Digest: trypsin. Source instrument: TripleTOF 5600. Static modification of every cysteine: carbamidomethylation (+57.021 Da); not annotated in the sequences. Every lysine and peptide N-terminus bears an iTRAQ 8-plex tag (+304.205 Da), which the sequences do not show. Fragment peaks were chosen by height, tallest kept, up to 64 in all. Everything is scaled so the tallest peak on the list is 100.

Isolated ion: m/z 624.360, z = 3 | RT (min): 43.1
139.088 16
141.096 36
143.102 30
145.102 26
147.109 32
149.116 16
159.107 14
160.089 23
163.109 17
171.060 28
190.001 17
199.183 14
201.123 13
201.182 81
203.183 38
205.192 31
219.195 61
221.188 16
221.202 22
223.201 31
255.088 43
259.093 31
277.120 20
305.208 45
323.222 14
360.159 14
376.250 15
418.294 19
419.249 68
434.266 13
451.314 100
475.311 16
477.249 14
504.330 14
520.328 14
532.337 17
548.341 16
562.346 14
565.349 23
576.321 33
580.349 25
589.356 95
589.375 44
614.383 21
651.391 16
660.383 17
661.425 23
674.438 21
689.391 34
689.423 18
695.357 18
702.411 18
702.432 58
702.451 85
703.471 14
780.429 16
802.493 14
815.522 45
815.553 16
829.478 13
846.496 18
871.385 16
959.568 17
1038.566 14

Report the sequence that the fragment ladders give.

The precursor sits at m/z 624.360 with charge 3+, so the neutral mass is 1870.058 Da.

The y ladder begins at 19.018 (water plus a proton) and is read from the C-terminus:
y1 451.314: +432.296 = K(+304.21)
y2 580.349: +129.035 = E
y3 651.391: +71.042 = A
y4 780.429: +129.038 = E
MH+ - last y ion: 1090.64 = an unread stretch

Beginning at a proton (1.007), read the b ions from the N-terminus:
b1 419.249: +418.242 = N with the terminal +304.21
b2 532.337: +113.088 = L/I
b3 589.356: +57.019 = G
b4 702.451: +113.095 = L/I
b5 815.522: +113.071 = L/I

Between the cleavages of b 815.522 and y 780.429, by the precursor mass: 276.12 = perhaps E + F (order unknown)

Sequence with mass gaps: NLGLL[gap 276.12]EAEK. L stands for leucine or isoleucine, which have the same mass.

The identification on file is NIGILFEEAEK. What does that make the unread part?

Gap 276.12 -> FE (276.111)
Its calculated mass is 1870.066 Da, and the precursor gives 1870.058.

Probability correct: 99%
Fragment assignments: 305.208 intact tag | 419.249 b1 | 451.314 y1 | 504.330 a2 | 532.337 b2 | 562.346 y2-H2O | 576.321 y7-H2O 2+ | 580.349 y2 | 589.356 b3 | 651.391 y3 | 702.451 b4 | 780.429 y4 | 815.522 b5